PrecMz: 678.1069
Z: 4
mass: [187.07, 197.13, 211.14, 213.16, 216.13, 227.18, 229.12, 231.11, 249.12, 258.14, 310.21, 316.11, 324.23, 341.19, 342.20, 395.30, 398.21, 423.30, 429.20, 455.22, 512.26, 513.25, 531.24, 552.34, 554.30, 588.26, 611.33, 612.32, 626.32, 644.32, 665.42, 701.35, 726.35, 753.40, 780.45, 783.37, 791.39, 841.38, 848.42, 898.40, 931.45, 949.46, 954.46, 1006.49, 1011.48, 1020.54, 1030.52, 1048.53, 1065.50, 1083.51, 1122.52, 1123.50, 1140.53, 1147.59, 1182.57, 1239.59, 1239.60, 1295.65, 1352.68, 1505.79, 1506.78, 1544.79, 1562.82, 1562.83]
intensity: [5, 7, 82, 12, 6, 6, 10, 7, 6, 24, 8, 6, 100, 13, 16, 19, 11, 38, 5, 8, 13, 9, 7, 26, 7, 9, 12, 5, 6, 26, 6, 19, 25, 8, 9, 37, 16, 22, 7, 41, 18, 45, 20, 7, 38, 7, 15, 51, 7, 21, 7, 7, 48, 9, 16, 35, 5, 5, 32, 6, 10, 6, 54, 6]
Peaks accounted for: 341.19 = y2+ | 398.21 = y3+ | 512.26 = y4+ | 611.33 = y5+ | 726.35 = y6+ | 783.37 = y7+ | 898.40 = y8+ | 1011.48 = y9+ | 1140.53 = y10+ | 1239.60 = y11+ | 1352.68 = y12+ | 1562.82 = y14+ | 216.13 = b2+ | 531.24 = b5+ | 644.32 = b6+ | 791.39 = b7+ | 949.46 = b9+ | 1048.53 = b10+ | 1147.59 = b11+ | 1122.52 = y10-H2O+ | 1123.50 = y10-NH3+ | 626.32 = b6-H2O+ | 931.45 = b9-H2O+ | 1030.52 = b10-H2O+ | 1020.54 = a10+ | 187.07 = int GE | 197.13 = int VP | 211.14 = int PI | 213.16 = int LV | 227.18 = int IL | 229.12 = int VE | 231.11 = int FT-H2O | 249.12 = int FT | 258.14 = int TGV | 310.21 = int VPI | 316.11 = int GEE | 324.23 = int PIL | 342.20 = int LVE | 423.30 = int VPIL | 429.20 = int GEEL | 552.34 = int PILVE | 665.42 = int PILVEL
Possible identities: {"SKGEELFTGVVPILVELDGDVNGH(cam)K": "70%", "anything else": "30%"}

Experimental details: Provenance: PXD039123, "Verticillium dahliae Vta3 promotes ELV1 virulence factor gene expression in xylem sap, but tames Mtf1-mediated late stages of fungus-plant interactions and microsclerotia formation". Organism of origin: Verticillium dahliae JR2. The study examines how the transcription factor Vta3 of the tomato wilt fungus Verticillium dahliae controls virulence genes and the regulator Mtf1. For proteomics, GFP-Trap pull-downs from the wild type, a free-GFP strain and a Vta3-GFP strain tested whether Mtf1 co-purifies with Vta3. Experimental condition: strain: JR2; material: mycelium; medium: potato dextrose medium; time: 5 days growth; extract: GFP-Trap pull-down eluate. Digestion: trypsin. MS instrument: Q Exactive HF. These are deconvoluted peaks, so an ion of higher charge, the precursor included, can appear at its 1+ m/z.